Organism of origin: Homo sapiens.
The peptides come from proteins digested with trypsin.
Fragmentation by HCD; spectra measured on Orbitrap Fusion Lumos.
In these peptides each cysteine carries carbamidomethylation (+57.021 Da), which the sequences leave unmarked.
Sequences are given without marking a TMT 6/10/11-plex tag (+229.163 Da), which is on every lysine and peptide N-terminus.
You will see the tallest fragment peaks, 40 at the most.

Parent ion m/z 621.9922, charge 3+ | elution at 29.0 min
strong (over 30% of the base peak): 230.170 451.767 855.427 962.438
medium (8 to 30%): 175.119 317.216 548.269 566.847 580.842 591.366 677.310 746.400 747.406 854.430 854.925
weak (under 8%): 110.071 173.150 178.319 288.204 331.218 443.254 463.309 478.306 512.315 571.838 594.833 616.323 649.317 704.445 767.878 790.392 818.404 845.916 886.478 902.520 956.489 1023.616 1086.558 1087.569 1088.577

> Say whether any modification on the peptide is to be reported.
No, there is none to report.

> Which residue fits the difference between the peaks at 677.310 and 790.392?
The gap comes to 113.082. The residue that fits is leucine or isoleucine (L/I), residue mass 113.084.

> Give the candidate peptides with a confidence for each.
TGCELGDGPDTKR
Posterior probability: 0.99
Other possibilities: none

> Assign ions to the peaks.
y(1): 175.12
whole tag: 230.17
y(3)++: 317.22
b(1): 331.22
y(6)-NH3++: 443.25
y(6)++: 451.77
b(3): 548.27
parent-NH3+++: 616.32
a(4): 649.32
b(4): 677.31
b(5): 790.39
y(6): 902.52
b(7): 962.44